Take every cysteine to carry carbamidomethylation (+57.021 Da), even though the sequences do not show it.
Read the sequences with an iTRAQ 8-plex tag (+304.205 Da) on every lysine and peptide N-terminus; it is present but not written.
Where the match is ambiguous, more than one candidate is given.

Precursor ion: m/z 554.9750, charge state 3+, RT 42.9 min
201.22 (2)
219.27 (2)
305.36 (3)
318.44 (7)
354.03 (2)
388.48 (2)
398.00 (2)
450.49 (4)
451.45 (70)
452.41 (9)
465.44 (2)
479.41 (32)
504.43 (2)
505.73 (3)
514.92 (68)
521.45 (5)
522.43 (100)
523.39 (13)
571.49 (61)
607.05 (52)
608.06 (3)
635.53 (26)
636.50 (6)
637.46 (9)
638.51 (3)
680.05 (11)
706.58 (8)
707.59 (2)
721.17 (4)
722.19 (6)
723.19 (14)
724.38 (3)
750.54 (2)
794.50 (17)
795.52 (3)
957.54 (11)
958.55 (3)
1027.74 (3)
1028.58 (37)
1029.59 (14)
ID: SSDEAYAIAK - 99%
Mods: only the fixed ones | Elemental formula: C59[13C]14H119N17[15N]2O24 | Calculated monoisotopic mass: 1661.9086 Da | Mass error: -3.2 ppm | Share of listed intensity explained: 87% | Bond coverage: 5 of 9 | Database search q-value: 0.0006 | Order not shown by the fragments: S1-A5
Fragment ions:
| m/z | ion |
|---|---|
| 318.44 | y3^2 |
| 354.03 | y4^2 |
| 398.00 | b5^2 |
| 451.45 | y1 |
| 452.41 | y1 iso1 |
| 479.41 | b6^2 or b2 |
| 504.43 | y2-H2O |
| 505.73 | b7-H2O^2 |
| 514.92 | b7^2 |
| 522.43 | y2 |
| 523.39 | y2 iso1 |
| 571.49 | b8^2 |
| 607.05 | b9^2 |
| 635.53 | y3 |
| 706.58 | y4 |
| 707.59 | y4 iso1 |
| 794.50 | b5 |
| 795.52 | b5 iso1 |
| 957.54 | b6 |
| 958.55 | b6 iso1 |
| 1028.58 | b7 |
| 1029.59 | b7 iso1 |

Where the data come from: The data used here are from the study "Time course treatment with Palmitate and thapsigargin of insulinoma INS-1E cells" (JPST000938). The biological material was derived from Rattus rattus. Sample conditions: material: INS-1E insulinoma cells; strain: INS-1E. Proteins were cut into peptides with trypsin. Data were collected with CID fragmentation on LTQ Orbitrap Velos. Low-resolution MS/MS; allow 0.5 m/z on fragment masses.